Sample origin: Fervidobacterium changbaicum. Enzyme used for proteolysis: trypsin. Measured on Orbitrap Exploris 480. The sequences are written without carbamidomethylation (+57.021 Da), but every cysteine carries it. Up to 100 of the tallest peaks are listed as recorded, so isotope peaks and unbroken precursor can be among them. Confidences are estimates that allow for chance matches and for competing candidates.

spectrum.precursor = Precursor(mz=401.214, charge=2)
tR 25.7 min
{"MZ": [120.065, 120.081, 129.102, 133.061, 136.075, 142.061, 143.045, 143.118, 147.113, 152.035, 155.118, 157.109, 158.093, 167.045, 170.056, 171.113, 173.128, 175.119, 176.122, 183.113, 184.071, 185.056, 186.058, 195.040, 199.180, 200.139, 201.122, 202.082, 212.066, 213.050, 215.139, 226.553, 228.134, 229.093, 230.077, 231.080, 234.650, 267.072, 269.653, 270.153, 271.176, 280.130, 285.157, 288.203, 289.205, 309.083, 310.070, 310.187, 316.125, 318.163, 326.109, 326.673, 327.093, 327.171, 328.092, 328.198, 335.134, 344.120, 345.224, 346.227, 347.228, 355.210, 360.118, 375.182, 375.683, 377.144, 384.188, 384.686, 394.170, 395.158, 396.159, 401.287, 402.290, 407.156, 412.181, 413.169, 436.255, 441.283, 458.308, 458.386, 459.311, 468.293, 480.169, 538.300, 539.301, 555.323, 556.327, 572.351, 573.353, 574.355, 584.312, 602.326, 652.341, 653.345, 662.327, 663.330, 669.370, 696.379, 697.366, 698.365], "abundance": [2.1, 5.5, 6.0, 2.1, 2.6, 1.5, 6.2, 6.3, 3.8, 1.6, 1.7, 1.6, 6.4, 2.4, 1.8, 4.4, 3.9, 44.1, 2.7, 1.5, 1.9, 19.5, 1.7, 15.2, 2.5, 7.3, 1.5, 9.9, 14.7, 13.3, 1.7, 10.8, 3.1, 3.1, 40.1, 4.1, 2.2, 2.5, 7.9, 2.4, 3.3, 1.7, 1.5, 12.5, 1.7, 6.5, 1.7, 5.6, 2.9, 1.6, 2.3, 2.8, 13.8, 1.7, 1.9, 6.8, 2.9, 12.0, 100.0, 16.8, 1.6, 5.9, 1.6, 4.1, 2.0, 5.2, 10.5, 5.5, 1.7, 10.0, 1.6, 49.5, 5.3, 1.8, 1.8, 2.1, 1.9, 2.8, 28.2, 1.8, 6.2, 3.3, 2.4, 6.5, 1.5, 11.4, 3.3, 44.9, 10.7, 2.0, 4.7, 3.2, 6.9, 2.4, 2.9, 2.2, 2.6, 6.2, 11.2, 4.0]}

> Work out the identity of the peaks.
y_1 175.119; y_2 288.203; y_3 345.224; y_4 458.308; y_5 572.351; b_2 230.077; b_3 344.120; y_1-H2O 157.109; y_1-NH3 158.093; y_2-NH3 271.176; y_3-NH3 328.198; y_4-NH3 441.283; y_5-NH3 555.323; y_6-NH3 669.370; b_2-H2O 212.066; b_2-NH3 213.050; b_3-H2O 326.109; b_3-NH3 327.093; a_2 202.082; a_3 316.125; internal IG-CO 143.118; internal IG 171.113; internal NI-CO 200.139; internal NI 228.134; internal NN 229.093; internal NIG 285.157; y_1 isotope 176.122; b_2 isotope 231.080; y_2 isotope 289.205; y_3 isotope 346.227; y_3 2nd isotope 347.228; y_4 isotope 459.311; y_5-NH3 isotope 556.327; y_5 isotope 573.353; y_5 2nd isotope 574.355

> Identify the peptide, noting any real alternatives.
#1 DNNIGIR [0.99]

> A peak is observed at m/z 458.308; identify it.
The peak at m/z 458.308 belongs to y_4, i.e. the last 4 residues (IGIR), charge 1+.

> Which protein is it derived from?
Uncharacterized protein (CBS1_04960, A0ABX5QRW9), residues 405 to 411.

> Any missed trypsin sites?
None were missed.

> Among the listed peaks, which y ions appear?
y1, y2, y3, y4 and y5.